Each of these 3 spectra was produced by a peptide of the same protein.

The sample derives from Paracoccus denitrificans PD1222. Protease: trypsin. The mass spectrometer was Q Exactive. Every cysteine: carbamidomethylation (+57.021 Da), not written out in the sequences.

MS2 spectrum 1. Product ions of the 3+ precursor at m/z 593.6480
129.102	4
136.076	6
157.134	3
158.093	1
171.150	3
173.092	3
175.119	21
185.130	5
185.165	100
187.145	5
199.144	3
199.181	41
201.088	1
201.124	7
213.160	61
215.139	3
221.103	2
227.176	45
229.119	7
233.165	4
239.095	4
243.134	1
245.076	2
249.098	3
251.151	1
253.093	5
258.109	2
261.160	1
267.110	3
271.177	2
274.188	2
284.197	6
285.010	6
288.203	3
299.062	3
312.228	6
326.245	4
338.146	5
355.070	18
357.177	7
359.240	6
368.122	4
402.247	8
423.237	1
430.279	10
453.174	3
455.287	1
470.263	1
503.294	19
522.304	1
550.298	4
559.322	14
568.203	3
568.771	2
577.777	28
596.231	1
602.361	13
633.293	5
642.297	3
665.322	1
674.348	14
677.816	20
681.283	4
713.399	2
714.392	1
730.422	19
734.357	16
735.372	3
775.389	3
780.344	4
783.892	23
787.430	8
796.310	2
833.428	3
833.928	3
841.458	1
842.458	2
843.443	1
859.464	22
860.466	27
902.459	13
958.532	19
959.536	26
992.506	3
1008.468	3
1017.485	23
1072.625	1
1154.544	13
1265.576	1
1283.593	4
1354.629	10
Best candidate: LVVIAEHDDIDEAAIR - 99%
Fragment matches:
- 157.134: internal IA-28
- 158.093: y1-17
- 171.150: internal VV-28
- 173.092: internal AE-28
- 175.119: y1
- 185.130: internal IA
- 185.165: a2
- 199.144: internal VV
- 201.088: internal AE
- 201.124: internal DI-28
- 213.160: b2
- 229.119: internal DI
- 245.076: internal DE
- 249.098: internal EH-18
- 253.093: internal HD
- 267.110: internal EH
- 271.177: y2-17
- 284.197: internal VIA
- 288.203: y2
- 312.228: b3
- 338.146: internal AEH
- 359.240: y3
- 368.122: internal HDD
- 430.279: y4
- 453.174: internal AEHD
- 559.322: y5
- 568.771: y10-18^2+
- 577.777: y10^2+
- 633.293: y11-18^2+
- 642.297: y11^2+
- 674.348: y6
- 677.816: y12^2+
- 734.357: y13^2+
- 783.892: y14^2+
- 787.430: y7
- 833.428: y15^2+
- 833.928: y15^2+ isotope
- 859.464: b8-18
- 902.459: y8
- 992.506: b9
- 1017.485: y9
- 1154.544: y10
- 1265.576: y11-18
- 1283.593: y11
- 1354.629: y12
Likely also present: LLVEQVTGAVR, 2+, precursor 592.85. Ions: b2 227.176, y2 274.188, b3 326.245, y4 402.247, b4 455.287, y5 503.294, y6 602.361, y7 730.422, y9 958.532

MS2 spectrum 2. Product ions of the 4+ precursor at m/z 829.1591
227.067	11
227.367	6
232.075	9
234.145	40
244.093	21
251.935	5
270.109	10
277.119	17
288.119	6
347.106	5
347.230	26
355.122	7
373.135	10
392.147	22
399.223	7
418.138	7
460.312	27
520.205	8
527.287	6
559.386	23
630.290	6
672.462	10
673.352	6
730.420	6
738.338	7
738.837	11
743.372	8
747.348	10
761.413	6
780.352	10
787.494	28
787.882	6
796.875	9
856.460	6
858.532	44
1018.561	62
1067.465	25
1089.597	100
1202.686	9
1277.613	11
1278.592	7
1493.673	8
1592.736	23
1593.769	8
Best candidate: ATDPSLDHETPLSEVFEDQIACADIVLLSK - 99%
Fragment matches:
- 232.075: internal AC
- 234.145: y2
- 244.093: internal DQ
- 270.109: b3-18
- 277.119: internal FE
- 288.119: b3
- 347.230: y3
- 355.122: internal EDQ-18
- 373.135: internal EDQ
- 392.147: internal FED
- 399.223: internal TPLS
- 418.138: internal ACAD
- 460.312: y4
- 520.205: internal FEDQ
- 559.386: y5
- 630.290: b12-18^2+
- 672.462: y6
- 673.352: internal PLSEVF
- 738.338: b14-18^2+
- 738.837: b14-18^2+ isotope
- 747.348: b14^2+
- 787.494: y7
- 787.882: b15-18^2+
- 796.875: b15^2+
- 858.532: y8
- 1018.561: y9
- 1067.465: b10
- 1089.597: y10
- 1202.686: y11
- 1277.613: b12
- 1493.673: b14
- 1592.736: b15

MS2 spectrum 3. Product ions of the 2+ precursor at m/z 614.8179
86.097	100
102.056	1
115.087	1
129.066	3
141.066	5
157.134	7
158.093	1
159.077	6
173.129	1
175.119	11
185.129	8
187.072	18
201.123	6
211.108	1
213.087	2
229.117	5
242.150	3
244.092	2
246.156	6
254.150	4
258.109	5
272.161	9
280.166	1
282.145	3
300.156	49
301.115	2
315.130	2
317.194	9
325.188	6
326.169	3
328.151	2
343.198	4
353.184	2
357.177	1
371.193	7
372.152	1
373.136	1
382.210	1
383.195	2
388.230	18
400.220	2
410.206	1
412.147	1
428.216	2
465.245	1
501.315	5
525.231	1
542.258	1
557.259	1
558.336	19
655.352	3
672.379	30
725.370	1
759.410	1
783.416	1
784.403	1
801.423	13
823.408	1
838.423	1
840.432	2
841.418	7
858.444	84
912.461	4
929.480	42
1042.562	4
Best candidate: ADLAGENGLAAAR - 99%
Fragment matches:
- 86.097: immonium L/I
- 102.056: immonium E
- 129.066: internal AG
- 157.134: internal LA-28
- 158.093: y1-17
- 159.077: a2
- 175.119: y1
- 185.129: internal LA
- 187.072: b2
- 201.123: internal DL-28
- 229.117: internal DL
- 242.150: internal LAG
- 244.092: internal EN
- 246.156: y2
- 258.109: internal AGE
- 272.161: a3
- 282.145: b3-18
- 300.156: b3
- 301.115: internal GEN
- 317.194: y3
- 343.198: a4
- 353.184: b4-18
- 357.177: internal DLAG
- 371.193: b4
- 372.152: internal AGEN
- 388.230: y4
- 400.220: a5
- 410.206: b5-18
- 428.216: b5
- 465.245: y10^2+
- 501.315: y5
- 557.259: b6
- 558.336: y6
- 655.352: y7-17
- 672.379: y7
- 783.416: y8-18
- 784.403: y8-17
- 801.423: y8
- 840.432: y9-18
- 858.444: y9
- 912.461: y10-17
- 929.480: y10
- 1042.562: y11

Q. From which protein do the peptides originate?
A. Cobalamin biosynthesis protein CobW (Pden_2531, A1B524).

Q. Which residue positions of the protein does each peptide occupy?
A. ATDPSLDHETPLSEVFEDQIACADIVLLSK (156-185), ADLAGENGLAAAR (186-198), LVVIAEHDDIDEAAIR (324-339).

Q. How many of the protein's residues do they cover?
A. 17%, that is 59 of 344 residues.